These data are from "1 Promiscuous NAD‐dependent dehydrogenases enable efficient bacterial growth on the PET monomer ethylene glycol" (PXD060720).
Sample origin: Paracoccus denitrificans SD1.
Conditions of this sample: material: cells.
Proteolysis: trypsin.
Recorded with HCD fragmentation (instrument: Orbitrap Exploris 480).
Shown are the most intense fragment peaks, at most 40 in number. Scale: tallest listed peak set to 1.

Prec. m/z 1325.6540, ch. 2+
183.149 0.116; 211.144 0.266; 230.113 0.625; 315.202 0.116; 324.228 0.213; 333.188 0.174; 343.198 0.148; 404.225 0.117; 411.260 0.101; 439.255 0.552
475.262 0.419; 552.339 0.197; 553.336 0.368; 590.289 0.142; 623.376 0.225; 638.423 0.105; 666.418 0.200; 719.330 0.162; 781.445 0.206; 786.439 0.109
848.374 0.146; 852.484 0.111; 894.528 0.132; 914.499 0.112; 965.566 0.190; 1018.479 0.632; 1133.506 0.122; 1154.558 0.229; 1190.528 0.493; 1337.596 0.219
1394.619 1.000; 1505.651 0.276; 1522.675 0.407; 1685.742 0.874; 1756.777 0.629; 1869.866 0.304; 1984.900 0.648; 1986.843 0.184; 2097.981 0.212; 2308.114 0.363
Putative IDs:
1) TGALPLIDLAYQGFGDGLEEDAAGTR (prob. 99%)
Mods: none; Elemental formula: C116H180N30O41; Calculated mass: 2649.2922 Da; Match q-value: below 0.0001; Source protein: Aromatic-amino-acid aminotransferase (tyrB, P95468); Protein's organism: Paracoccus denitrificans; Precursor neutral mass: 2649.293 Da
Fragment ions: 333.188: y3 | 404.225: y4 | 475.262: y5 | 590.289: y6 | 719.330: y7 | 848.374: y8 | 1018.479: y10 | 1133.506: y11 | 1190.528: y12 | 1337.596: y13 | 1394.619: y14 | 1522.675: y15 | 1685.742: y16 | 1756.777: y17 | 1869.866: y18 | 1984.900: y19 | 2097.981: y20 | 2308.114: y22 | 1154.558: y22++ | 230.113: b3 | 343.198: b4 | 553.336: b6 | 666.418: b7 | 781.445: b8 | 894.528: b9 | 965.566: b10 | 1505.651: y15-NH3 | 315.202: a4 | 638.423: a7 | 183.149: int LP-CO | 211.144: int LP | 324.228: int LPL | 439.255: int PLID | 552.339: int PLIDL | 623.376: int PLIDLA